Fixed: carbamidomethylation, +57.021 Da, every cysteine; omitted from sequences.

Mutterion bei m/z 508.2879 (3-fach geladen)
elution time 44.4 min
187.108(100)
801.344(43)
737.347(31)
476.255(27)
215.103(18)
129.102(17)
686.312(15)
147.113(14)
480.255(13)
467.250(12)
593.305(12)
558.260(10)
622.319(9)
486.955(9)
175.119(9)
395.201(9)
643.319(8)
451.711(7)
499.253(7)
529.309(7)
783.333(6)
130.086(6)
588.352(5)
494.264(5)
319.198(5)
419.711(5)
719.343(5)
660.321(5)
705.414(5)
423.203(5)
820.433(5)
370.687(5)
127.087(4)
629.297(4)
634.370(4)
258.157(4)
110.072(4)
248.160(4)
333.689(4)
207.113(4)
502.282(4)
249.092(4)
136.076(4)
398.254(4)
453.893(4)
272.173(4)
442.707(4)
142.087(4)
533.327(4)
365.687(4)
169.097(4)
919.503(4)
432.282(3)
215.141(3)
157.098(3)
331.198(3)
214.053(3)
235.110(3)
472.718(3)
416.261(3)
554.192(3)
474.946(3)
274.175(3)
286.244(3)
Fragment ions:
  147.11 y1+
  319.20 y3+
  432.28 y4+
  533.33 y5+
  634.37 y6+
  705.41 y7+
  820.43 y8+
  919.50 y9+
  588.35 y11++
  249.09 b2+
  476.26 b4+
  129.10 y1-H2O+
  130.09 y1-NH3+
  486.96 precursor-CH4SO+++
  502.28 precursor-H2O+++
Ranked matches:
  TM[Oxidation]VKKVDATTITAK | very high, 99%
Molecular formula: C65H119N17O22S
Error: -1.2 ppm
Cleavages seen: 11 of 13
Protein: External NADH-ubiquinone oxidoreductase 1, mitochondrial (NDE1, P40215)
Location: 350-363
Residues whose order the peaks leave open: T1-M2, T12-A13

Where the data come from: Species sampled: Saccharomyces cerevisiae. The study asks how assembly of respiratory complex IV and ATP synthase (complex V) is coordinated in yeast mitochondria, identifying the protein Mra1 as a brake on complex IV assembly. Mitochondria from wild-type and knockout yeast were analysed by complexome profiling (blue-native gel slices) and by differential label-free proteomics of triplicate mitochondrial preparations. Experimental condition: material: mitochondria. Protein digestion was performed with trypsin. Which instrument? Orbitrap Exploris 480.